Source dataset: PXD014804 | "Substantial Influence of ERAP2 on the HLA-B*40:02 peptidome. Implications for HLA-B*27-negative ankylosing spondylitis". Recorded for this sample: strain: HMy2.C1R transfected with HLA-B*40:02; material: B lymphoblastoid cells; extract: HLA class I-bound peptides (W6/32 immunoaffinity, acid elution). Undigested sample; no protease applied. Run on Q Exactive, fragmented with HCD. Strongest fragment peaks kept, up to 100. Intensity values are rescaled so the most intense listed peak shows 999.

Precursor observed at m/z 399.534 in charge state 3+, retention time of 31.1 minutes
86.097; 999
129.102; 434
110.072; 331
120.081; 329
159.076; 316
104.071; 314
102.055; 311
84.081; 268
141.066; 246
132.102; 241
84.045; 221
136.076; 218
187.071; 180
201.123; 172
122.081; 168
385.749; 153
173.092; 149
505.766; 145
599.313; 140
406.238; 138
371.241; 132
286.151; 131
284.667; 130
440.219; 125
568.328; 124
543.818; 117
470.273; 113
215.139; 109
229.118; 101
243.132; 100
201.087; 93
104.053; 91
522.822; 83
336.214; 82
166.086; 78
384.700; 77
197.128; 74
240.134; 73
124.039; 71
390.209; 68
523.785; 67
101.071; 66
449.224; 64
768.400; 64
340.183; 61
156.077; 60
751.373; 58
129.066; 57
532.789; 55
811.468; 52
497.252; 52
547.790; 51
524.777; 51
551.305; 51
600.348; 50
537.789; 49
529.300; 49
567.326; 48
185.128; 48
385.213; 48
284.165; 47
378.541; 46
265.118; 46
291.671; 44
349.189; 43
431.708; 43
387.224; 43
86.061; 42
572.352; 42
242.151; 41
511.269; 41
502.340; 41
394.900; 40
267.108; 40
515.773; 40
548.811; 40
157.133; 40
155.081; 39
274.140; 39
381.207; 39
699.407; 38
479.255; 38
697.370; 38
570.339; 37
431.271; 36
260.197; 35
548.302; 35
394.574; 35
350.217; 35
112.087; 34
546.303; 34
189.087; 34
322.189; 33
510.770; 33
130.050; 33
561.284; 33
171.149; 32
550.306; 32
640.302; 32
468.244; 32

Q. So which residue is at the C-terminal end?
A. Leucine or isoleucine, symbol L/I.

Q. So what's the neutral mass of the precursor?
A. 1195.580 Da. Working: subtract the proton mass 1.00728 from the m/z, then multiply by 3.

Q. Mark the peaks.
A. 132.10 = y1 +L | 640.30 = y5 | 768.40 = y6 +K | 384.70 = y6++ | 449.22 = y7++ +E | 505.77 = y8++ +L | 187.07 = b2 +GE | 242.15 = y2-H2O | 243.13 = y2-NH3 | 751.37 = y6-NH3 | 440.22 = y7-H2O++ | 497.25 = y8-NH3++ | 561.28 = y9-H2O++ | 159.08 = a2 | 84.05 = Imm-E-H2O | 84.08 = Imm-K-NH3 | 86.10 = Imm-L/I | 101.07 = Imm-Q | 102.06 = Imm-E | 110.07 = Imm-H

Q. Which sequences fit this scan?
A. GELEKENHQL (0.99)

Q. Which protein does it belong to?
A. Protein Daple (CCDC88C, Q9P219), residues 497 to 506.